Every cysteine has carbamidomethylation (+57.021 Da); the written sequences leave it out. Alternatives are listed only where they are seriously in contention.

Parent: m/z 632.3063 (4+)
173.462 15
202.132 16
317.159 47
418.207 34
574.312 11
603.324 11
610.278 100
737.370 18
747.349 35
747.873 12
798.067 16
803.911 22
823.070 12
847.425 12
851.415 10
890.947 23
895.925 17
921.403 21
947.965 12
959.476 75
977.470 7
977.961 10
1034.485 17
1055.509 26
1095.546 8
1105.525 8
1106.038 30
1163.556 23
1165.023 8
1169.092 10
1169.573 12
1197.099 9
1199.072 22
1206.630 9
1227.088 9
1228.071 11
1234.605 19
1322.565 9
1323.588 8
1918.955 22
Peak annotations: z2 = 202.132, z4 = 418.207, z24^2 = 1227.088, c14 = 1323.588, c21^2 = 1055.509, c23^2 = 1163.556, c24^2 = 1199.072
Match: GFSPGEGTSEGNSVYLPKPSTSEAK (60%)
Precursor neutral mass: 2525.196 Da

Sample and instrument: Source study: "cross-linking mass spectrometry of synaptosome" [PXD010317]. The sample was sourced from Mus musculus. Recorded for this sample: run type: fraction series; strain: C57BL/6; material: cerebellum; extract: synaptosome fraction; treatment: DSSO cross-linking; fraction: SCX fraction 19. Digested with trypsin. Recorded with ETD fragmentation (instrument: LTQ Orbitrap Elite).